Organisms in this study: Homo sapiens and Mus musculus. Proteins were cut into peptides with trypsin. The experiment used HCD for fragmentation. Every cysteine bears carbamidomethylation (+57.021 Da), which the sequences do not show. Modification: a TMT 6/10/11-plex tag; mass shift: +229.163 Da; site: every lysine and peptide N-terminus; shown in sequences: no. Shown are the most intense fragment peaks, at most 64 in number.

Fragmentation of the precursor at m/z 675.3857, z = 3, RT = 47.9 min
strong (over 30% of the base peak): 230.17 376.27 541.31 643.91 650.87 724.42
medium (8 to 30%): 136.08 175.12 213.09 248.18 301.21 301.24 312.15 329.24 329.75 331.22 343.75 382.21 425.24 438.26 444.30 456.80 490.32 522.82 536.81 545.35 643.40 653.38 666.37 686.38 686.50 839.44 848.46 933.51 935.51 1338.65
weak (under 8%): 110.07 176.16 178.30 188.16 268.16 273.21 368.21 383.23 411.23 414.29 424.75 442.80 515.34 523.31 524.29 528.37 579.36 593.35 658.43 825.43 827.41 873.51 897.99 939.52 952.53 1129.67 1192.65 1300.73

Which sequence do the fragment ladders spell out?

A neutral mass of 2023.135 Da follows from the precursor at m/z 675.3857 with charge 3+.

The y series goes from the C-terminus, and its starting value is water plus a proton (19.018):
y1 376.27: +357.25 = K(+229.16)
y2 490.32: +114.05 = N
y3 653.38: +163.06 = Y
y4 724.42: +71.04 = A
y5 839.44: +115.02 = D
y6 952.53: +113.09 = L/I
y ion 1338.65: +386.12 = residues left unassigned
Between the last y ion and the whole peptide (MH+): 685.49 = possibly K(+229.16) + V, after taking off the terminal +229.16

The b series is read from the N-terminus and starts from a proton (1.007):
b1 329.24: +328.23 = V with the terminal +229.16
b2 686.50: +357.26 = K(+229.16)
b ion 1300.73: +614.23 = residues left unassigned

These steps get as far as VK[386.12 Da]LDAYNK, leaving the gaps open. Each L may be isoleucine.

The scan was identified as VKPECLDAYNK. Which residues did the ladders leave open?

PEC(+57.02) weighs 386.126, for the gap of 386.12.
The whole peptide comes to 2023.138 Da, against 2023.135 measured.

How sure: near certain, 99%
Assignments: y1 at 376.27, y2 at 490.32, y3 at 653.38, y4 at 724.42, y5 at 839.44, y6 at 952.53, y9 at 1338.65, y10^2 at 848.46, b1 at 329.24, b2 at 686.50, b2^2 at 343.75, b4^2 at 456.80, b5^2 at 536.81, b6^2 at 593.35, b7 at 1300.73, b7^2 at 650.87, b8^2 at 686.38, a1 at 301.24, Imm-Y at 136.08, intact tag at 230.17